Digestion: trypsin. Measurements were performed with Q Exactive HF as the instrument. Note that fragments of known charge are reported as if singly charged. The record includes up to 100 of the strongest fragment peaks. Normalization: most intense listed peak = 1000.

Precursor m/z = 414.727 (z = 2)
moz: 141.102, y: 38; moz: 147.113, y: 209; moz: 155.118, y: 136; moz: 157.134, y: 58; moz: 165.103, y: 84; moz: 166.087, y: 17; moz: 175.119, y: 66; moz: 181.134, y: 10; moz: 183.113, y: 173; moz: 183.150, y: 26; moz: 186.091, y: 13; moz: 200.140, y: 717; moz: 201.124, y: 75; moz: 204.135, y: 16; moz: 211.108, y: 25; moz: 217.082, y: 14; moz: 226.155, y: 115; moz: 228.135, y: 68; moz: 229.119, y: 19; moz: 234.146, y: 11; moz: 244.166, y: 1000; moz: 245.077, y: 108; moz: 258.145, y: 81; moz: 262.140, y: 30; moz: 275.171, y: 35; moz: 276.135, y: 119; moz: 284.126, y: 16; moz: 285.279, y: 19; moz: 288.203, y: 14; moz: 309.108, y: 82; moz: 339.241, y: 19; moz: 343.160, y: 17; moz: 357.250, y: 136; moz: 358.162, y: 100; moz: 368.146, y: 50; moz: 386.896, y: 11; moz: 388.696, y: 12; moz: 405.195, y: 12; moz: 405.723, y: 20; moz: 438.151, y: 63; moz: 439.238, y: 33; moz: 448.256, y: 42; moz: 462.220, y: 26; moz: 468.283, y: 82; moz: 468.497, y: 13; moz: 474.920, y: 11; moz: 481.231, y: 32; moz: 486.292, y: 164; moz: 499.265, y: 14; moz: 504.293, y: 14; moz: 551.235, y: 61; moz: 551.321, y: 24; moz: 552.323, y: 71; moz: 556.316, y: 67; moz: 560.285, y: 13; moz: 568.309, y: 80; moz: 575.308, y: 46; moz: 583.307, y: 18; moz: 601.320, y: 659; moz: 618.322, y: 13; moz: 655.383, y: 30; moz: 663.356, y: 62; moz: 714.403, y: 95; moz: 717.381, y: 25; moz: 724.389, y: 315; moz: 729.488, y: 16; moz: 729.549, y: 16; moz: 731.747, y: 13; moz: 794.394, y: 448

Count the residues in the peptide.
It contains 7 residues.

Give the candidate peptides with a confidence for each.
* NLDELPK [confident]

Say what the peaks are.
m/z 147.11: y1
m/z 200.14: a2
m/z 201.12: int. LD-CO
m/z 211.11: b2-NH3
m/z 217.08: int. DE-CO
m/z 226.16: y2-H2O
m/z 228.14: b2
m/z 229.12: int. LD
m/z 244.17: y2
m/z 245.08: int. DE
m/z 339.24: y3-H2O
m/z 343.16: b3
m/z 357.25: y3
m/z 358.16: int. LDE
m/z 405.72: precursor-H2O 2+
m/z 468.28: y4-H2O
m/z 486.29: y4
m/z 583.31: y5-H2O
m/z 601.32: y5
m/z 714.40: y6

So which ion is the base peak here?
m/z 244.166, ion y2, the last 2 residues (PK), charge 1+.

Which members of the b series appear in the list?
b2 and b3.

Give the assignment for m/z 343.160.
At m/z 343.160: b3, corresponding to the first 3 residues (NLD), charge 1+.

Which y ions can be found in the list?
y1, y2, y3, y4, y5 and y6.